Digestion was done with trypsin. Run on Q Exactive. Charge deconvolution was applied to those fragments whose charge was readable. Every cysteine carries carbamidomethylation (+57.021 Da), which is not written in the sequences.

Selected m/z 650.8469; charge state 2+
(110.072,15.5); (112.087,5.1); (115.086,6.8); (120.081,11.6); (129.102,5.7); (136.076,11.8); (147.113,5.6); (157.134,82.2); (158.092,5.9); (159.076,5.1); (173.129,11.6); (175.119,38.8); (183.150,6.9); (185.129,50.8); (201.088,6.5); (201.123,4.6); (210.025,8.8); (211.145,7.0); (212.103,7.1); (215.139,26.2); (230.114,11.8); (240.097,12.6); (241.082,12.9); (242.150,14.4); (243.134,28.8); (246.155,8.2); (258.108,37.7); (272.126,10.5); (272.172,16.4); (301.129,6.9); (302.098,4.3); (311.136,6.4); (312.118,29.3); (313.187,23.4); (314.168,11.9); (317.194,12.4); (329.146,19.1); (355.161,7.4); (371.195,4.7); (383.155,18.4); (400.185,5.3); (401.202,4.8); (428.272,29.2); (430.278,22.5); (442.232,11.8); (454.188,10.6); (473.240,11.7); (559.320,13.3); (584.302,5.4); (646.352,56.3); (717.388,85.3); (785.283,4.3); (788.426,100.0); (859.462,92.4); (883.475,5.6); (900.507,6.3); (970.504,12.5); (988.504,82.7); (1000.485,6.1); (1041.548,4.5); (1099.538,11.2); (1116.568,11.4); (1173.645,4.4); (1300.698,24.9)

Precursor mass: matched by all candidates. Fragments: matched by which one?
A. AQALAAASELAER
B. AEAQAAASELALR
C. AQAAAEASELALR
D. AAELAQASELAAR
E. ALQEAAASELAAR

E, peptide ALQEAAASELAAR. How many b and y ions match? 1 for A, 4 for B, 1 for C, 9 for D and 15 for E.

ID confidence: 99%
Assigned peaks: 112.087 R-17 immonium, 157.134 a(2), 158.092 y(1)-17, 159.076 int. AS, 175.119 y(1), 185.129 b(2), 201.088 int. EA, 212.103 int. AAS-18, 215.139 int. EL-28, 230.114 int. AAS, 240.097 int. QE-18, 242.150 int. LQ, 243.134 int. EL, 246.155 y(2), 258.108 int. QE, 272.126 int. EAA, 311.136 int. QEA-18, 313.187 b(3), 314.168 int. ELA, 317.194 y(3), 329.146 int. QEA, 371.195 int. LQE, 400.185 int. QEAA, 401.202 int. ASEL, 430.278 y(4), 442.232 b(4), 559.320 y(5), 584.302 b(6), 646.352 y(6), 717.388 y(7), 788.426 y(8), 859.462 y(9), 970.504 y(10)-18, 988.504 y(10), 1099.538 y(11)-17, 1116.568 y(11)